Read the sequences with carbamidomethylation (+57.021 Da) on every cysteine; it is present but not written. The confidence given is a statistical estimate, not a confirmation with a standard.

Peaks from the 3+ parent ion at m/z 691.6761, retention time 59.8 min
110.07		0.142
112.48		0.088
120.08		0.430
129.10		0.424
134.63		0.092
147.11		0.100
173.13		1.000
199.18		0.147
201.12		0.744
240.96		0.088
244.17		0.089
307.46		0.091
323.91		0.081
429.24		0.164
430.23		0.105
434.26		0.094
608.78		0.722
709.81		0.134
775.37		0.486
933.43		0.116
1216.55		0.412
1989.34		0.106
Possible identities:
1) SLLDIISDPDAGTPEDKMR, 90%
Precursor mass error: -1.5 ppm
Explained intensity: 66%
Backbone bonds with an ion: 7 of 18
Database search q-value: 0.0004
From protein: Sec1 family domain-containing protein 1 (SCFD1, Q8WVM8)
Residues: 437-455
Protein's organism: Homo sapiens
Observed mass: 2072.006 Da
Residues the ladder does not order: S1-L2, L3-D4, S7-D8, P9-A11, G12-T13, P14-D16, K17-R19
Fragment matches:
| m/z | ion |
|---|---|
| 434.26 | y(3) |
| 775.37 | y(6) |
| 933.43 | y(8) |
| 1216.55 | y(11) |
| 608.78 | y(11)^2+ |
| 709.81 | y(13)^2+ |
| 201.12 | b(2) |
| 429.24 | b(4) |
| 173.13 | a(2) |

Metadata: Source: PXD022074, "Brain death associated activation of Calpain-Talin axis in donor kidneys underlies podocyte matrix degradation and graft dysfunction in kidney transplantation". Species: Homo sapiens. The sample: run type: fraction series; material: kidney cortex biopsy, pooled; fraction: gel slice 11. The digest was prepared with trypsin. Source instrument: Q Exactive HF.